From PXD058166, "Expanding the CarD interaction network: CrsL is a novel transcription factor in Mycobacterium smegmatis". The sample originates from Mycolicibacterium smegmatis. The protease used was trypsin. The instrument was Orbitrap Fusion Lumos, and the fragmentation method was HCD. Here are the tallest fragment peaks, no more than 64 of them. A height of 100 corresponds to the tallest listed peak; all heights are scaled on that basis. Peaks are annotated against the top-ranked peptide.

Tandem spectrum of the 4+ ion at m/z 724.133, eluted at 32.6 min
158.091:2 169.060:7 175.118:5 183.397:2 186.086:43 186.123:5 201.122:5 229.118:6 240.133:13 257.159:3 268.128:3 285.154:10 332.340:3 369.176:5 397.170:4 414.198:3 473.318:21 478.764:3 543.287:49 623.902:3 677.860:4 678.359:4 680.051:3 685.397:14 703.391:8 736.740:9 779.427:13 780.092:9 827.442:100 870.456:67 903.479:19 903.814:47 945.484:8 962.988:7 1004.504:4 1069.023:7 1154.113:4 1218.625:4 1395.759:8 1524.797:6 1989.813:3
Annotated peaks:
- 158.091: a2
- 169.060: b2-NH3
- 175.118: y1
- 186.086: b2
- 186.123: internal GK
- 201.122: internal VE-CO
- 229.118: internal VE
- 257.159: a3
- 268.128: b3-NH3
- 285.154: b3
- 397.170: b4-NH3
- 414.198: b4
- 473.318: y4
- 478.764: y8 2+
- 543.287: y9 2+
- 677.860: y25 4+
- 685.397: y6
- 736.740: y20 3+
- 779.427: y21 3+
- 827.442: y23 3+
- 870.456: y24 3+
- 903.479: y25 3+
- 903.814: y25 3+ M+1
Ranking:
1. ANVEGSQTAVASVRPILDERDPDLGKR (0.90)
Elemental formula: C121H205N39O43 | Calculated mass: 2892.5053 Da | Bonds covered: 10 of 26 | Protein: UPF0409 lipoprotein (MSMEI_5270, I7FS93) | Residues: 308-334 | Precursor neutral mass: 2892.503 Da